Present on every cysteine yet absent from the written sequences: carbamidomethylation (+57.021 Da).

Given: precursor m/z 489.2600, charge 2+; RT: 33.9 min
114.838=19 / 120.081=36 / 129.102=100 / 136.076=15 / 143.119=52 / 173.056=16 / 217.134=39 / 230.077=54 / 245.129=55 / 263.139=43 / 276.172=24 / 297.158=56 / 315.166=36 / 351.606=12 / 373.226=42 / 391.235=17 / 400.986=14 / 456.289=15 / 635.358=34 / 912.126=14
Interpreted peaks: 263.139 = y(2) +PF, 391.235 = y(3) +K, 635.358 = y(5) +PF, 173.056 = b(2) +GD, 230.077 = b(3) +G, 245.129 = y(2)-H2O, 373.226 = y(3)-H2O, 120.081 = imm F
Candidate peptides: {"GDGIPFKPF": "high, 99%"}
PTMs: none | Molecular formula: C48H68N10O12 | Mass error: +3.7 ppm | Intensity explained: 43% | Bond coverage: 5 of 8 | Measured neutral mass: 976.505 Da | Cleavage: one end was not made by the enzyme | Order taken from the database: G1-D2, P5-F6, P8-F9

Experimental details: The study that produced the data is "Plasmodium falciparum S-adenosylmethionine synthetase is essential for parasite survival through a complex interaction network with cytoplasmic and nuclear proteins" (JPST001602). Experimental condition: organism: Plasmodium falciparum; strain: NF54; extract: streptavidin pull-down of biotinylated proteins; method: nanoLC-MS/MS Orbitrap Exploris 480 DDA positive mode. Digestion was done with trypsin. Fragment ions were generated by HCD.